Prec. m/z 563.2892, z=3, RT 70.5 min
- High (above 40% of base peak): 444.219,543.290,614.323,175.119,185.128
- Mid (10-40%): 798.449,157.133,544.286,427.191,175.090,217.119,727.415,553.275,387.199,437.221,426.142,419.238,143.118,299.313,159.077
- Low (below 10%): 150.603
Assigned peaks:
175.119 y1
387.199 y3
444.219 y4
543.290 y5
614.323 y6
727.415 y7
798.449 y8
427.191 y4-17
175.090 a2
157.133 int IA-28
185.128 int IA
Putative peptide: AMEC[Carbamidomethyl]ATLIALAVGPDR
Estimated probability: 0.90
Modified residues: carbamidomethylation on C4; Chemical formula: C71H122N20O23S2; Monoisotopic mass: 1686.8433 Da; Error: +1.5 ppm; Matched intensity: 75%; Bond coverage: 7 of 15; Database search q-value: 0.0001; Taxon: Madurella mycetomatis; Order taken from the database: A1-I8, P14-D15

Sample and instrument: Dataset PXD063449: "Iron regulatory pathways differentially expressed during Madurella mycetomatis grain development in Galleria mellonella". The sample is from Madurella mycetomatis. enzyme=trypsin. Acquisition details: instrument Q Exactive, fragmentation HCD.